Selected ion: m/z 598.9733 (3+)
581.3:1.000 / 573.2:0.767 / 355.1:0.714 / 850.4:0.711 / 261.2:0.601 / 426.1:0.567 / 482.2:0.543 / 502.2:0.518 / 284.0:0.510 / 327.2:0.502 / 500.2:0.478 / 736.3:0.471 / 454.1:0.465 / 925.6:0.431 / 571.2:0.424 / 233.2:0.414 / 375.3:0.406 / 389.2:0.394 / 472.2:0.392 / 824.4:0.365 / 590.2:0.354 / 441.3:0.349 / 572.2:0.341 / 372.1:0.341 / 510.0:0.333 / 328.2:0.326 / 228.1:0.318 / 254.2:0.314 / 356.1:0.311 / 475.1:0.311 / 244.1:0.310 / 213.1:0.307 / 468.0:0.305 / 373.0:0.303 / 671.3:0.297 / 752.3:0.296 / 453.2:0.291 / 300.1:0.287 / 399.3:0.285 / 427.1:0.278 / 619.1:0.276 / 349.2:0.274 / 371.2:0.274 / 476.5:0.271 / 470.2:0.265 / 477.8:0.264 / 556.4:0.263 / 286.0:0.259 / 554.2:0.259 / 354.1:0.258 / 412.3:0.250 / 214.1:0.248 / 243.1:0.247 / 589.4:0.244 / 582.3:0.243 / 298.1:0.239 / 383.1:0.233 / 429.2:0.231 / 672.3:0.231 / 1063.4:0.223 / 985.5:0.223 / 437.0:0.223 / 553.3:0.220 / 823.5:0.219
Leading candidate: EGDAVFINVNYAIQNK
P(correct): 0.99
Other candidates: none
PTMs: none | Formula: C80H123N21O26 | Precursor mass error: +1.8 ppm | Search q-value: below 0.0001
Labelled peaks: 261.2: y2, 389.2: y3, 502.2: y4, 573.2: y5, 736.3: y6, 850.4: y7, 475.1: y8 2+, 1063.4: y9, 472.2: b5, 619.1: b6, 243.1: y2-H2O, 371.2: y3-H2O

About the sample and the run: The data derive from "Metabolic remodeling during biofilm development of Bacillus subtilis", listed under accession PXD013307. The sample was obtained from Bacillus subtilis subsp. subtilis NCIB 3610 = ATCC 6051 = DSM 10. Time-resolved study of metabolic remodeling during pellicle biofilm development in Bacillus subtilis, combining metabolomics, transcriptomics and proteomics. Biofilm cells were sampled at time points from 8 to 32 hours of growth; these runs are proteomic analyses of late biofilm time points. Sample details: strain: NCIB 3610; material: pellicle biofilm cells; time: 28 h. Enzyme: trypsin. Fragmented by HCD. Fragment masses are of low resolution, good to about 0.5 m/z.